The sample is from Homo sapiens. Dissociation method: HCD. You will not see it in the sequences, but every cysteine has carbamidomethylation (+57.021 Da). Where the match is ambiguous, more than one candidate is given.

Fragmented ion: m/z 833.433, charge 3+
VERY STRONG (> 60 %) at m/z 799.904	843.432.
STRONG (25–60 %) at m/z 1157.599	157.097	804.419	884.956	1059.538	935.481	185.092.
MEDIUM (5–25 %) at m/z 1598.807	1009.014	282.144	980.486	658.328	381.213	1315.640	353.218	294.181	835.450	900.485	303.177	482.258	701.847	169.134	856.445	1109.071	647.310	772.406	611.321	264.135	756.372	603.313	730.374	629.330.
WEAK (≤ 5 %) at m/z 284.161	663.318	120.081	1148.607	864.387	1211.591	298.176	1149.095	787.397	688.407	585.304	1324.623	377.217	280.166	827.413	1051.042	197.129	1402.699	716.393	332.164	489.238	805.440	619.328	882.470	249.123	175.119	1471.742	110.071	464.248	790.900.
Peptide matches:
* SPPVTFTGIPVSPTHHPVGTGEQR, firm, 99%
PTMs: none
Intensity explained: 90%
Organism: Homo sapiens
Stretches of unproven order: P10-V11, P13-H15, P17-V18, G19-T20, G21-E22
Annotation: 175.119 [y1] | 303.177 [y2] | 489.238 [y4] | 647.310 [y6] | 843.432 [y8] | 980.486 [y9] | 1315.640 [y12] | 658.328 [y12++] | 701.847 [y13++] | 1598.807 [y15] | 799.904 [y15++] | 856.445 [y16++] | 884.956 [y17++] | 935.481 [y18++] | 1009.014 [y19++] | 1059.538 [y20++] | 1109.071 [y21++] | 1157.599 [y22++] | 804.419 [y23+++] | 185.092 [b2] | 282.144 [b3] | 381.213 [b4] | 482.258 [b5] | 629.330 [b6] | 730.374 [b7] | 787.397 [b8] | 900.485 [b9] | 790.900 [y15-H2O++] | 1149.095 [y22-NH3++] | 264.135 [b3-H2O] | 464.248 [b5-H2O] | 611.321 [b6-H2O] | 882.470 [b9-H2O] | 157.097 [a2] | 353.218 [a4] | 169.134 [int. PV-CO] | 197.129 [int. PV] | 249.123 [int. TF] | 280.166 [int. PVT-H2O] | 284.161 [int. PVS] | 294.181 [int. PPV] | 298.176 [int. PVT] | 603.313 [int. PVTFTG] | 110.071 [imm. H] | 120.081 [imm. F]